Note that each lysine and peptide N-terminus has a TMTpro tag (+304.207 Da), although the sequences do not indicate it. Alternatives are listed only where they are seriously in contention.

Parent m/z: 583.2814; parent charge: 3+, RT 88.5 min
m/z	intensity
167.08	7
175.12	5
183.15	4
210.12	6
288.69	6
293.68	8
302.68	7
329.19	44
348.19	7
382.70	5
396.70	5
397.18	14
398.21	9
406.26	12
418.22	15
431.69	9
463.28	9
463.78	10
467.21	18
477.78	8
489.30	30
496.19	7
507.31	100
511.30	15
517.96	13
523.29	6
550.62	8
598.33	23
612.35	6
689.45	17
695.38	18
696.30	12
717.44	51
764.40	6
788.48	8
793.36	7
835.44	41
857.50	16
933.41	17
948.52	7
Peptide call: TTPLAS(ph)PSLS(ph)PGR (almost certain, 99%)
PTMs: phosphorylation on S6 and phosphorylation on S10 | Formula: C63[13C]7H121N17[15N]2O28P2 | Monoisotopic mass: 1746.8279 Da | Mass error: -3.2 ppm | Explained intensity: 73% | Bond coverage: 9 of 12 | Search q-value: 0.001 | Observed mass: 1746.822 Da | Order not shown by the fragments: P3-L4, S8-L9, P11-G12
Identified fragments: 175.12 (y1), 329.19 (y3), 348.19 (y7-H3PO4++), 397.18 (y7++), 398.21 (y4-H3PO4), 406.26 (b1), 431.69 (y8-H3PO4++), 467.21 (y9-H3PO4++), 489.30 (b2-H2O), 496.19 (y4), 507.31 (b2), 511.30 (y5-H3PO4), 550.62 (prec-H3PO4+++), 598.33 (y6-H3PO4), 689.45 (a4), 695.38 (y7-H3PO4), 696.30 (y6), 717.44 (b4), 788.48 (b5), 793.36 (y7), 857.50 (b6-H3PO4), 933.41 (y9-H3PO4)

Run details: Recorded for this sample: fraction: 5. Proteolysis: trypsin. Fragmentation: HCD.